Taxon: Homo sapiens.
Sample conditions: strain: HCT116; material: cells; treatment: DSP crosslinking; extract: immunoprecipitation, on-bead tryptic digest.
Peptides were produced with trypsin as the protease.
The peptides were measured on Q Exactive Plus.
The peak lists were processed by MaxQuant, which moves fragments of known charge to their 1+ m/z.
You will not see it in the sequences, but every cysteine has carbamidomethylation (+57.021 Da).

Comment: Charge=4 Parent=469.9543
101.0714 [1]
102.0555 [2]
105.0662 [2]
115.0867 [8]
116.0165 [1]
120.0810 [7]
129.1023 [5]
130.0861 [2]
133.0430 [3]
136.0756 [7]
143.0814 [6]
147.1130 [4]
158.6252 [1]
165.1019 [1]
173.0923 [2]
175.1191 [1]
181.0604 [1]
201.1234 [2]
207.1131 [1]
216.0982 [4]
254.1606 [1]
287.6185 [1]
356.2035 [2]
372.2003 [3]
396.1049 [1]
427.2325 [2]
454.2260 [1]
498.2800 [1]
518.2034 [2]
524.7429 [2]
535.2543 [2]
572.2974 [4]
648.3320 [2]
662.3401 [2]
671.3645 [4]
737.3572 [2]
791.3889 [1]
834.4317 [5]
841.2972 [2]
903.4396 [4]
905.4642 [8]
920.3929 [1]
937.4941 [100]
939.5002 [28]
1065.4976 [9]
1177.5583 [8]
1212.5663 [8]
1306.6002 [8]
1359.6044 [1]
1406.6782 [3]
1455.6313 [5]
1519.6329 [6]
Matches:
1) AASQCM(+15.99)FCAYVCHKK [confident]
Share of listed intensity explained: 33%
Cleavages seen: 10 of 14
From protein: PDZ domain-containing protein 8 (PDZD8, Q8NEN9)
Species: Homo sapiens
Observed mass: 1875.788 Da
Order not fixed by the main ion series: S3-Q4, C12-K14
Peak assignments: y1 (147.1130), y4 (572.2974), y5 (671.3645), y6 (834.4317), y7 (905.4642), y8 (1065.4976), y9 (1212.5663), y10 (1359.6044), y11 (1519.6329), b2 (143.0814), b5 (518.2034), y1-H2O (129.1023), y1-NH3 (130.0861), y8-NH3++ (524.7429), y11-CH4SO (1455.6313), a2 (115.0867), imm. Q (101.0714), imm. F (120.0810), imm. C(cam) (133.0430), imm. Y (136.0756)